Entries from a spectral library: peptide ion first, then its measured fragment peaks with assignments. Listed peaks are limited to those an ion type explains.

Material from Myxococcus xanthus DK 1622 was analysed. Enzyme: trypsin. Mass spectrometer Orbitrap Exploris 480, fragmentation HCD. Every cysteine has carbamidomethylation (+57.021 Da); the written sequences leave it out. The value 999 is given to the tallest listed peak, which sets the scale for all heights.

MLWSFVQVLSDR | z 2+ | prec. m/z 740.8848
1349.719,41 "y11"
1236.637,643 "y10"
1219.627,35 "y10-H2O isotope"
1218.620,28 "y10-H2O"
1050.556,999 "y9"
1032.547,37 "y9-H2O"
991.508,19 "b8"
963.525,452 "y8"
946.500,23 "y8-NH3"
816.456,608 "y7"
764.380,28 "b6"
731.882,19 "prec-H2O²⁺"
717.388,521 "y6"
700.361,45 "y6-NH3"
699.379,29 "y6-H2O"
665.311,25 "b5"
647.300,55 "b5-H2O"
637.317,19 "a5"
618.822,77 "y10²⁺"
610.308,71 "y10-NH3²⁺"
609.817,27 "y10-H2O²⁺"
589.329,225 "y5"
520.255,28 "int(WSFV)"
518.242,98 "b4"
500.232,76 "b4-H2O"
490.262,225 "y4"
473.232,23 "y4-NH3"
431.211,109 "b3"
421.185,46 "int(WSF)"
403.175,94 "int(WSF-H2O)"
377.178,233 "y3"
300.171,54 "int(LW)"
290.146,48 "y2"
274.119,110 "int(WS)"
272.176,35 "int(LW-CO)"
256.107,43 "int(WS-H2O)"
Estimated confidence: near certain